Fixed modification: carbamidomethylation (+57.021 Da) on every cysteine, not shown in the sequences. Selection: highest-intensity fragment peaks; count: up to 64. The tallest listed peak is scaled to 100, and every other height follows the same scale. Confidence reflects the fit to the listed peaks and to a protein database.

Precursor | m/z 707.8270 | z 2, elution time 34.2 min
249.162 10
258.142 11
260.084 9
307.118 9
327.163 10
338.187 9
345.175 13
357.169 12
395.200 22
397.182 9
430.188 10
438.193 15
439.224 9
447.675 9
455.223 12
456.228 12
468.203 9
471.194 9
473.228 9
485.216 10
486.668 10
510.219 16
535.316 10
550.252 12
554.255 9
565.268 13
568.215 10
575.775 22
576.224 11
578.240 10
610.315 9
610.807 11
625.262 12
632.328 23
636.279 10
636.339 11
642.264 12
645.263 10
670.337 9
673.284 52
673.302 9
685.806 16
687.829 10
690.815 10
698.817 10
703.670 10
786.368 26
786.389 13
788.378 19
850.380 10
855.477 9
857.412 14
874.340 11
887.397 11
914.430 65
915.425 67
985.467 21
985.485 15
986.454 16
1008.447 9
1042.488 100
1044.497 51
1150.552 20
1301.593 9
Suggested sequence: GDSIGAGALYDYGR
Chance of being right: 99%
Precursor mass error: -9.2 ppm; Explained intensity: 30%; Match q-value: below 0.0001; Residues whose order the peaks leave open: G1-S3, Y12-R14
Fragment matches: 395.200 [y3], 510.219 [y4], 673.302 [y5], 786.368 [y6], 857.412 [y7], 914.430 [y8], 985.467 [y9], 1042.488 [y10], 260.084 [b3], 430.188 [b5], 698.817 [parent-H2O^2], 258.142 [int. SIG]

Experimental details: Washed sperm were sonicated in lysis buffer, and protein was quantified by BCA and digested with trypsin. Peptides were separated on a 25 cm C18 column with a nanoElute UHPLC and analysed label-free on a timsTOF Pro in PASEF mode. Sample details: organism: Macaca fascicularis; material: sperm. Digestion: trypsin. Acquisition was done on timsTOF Pro.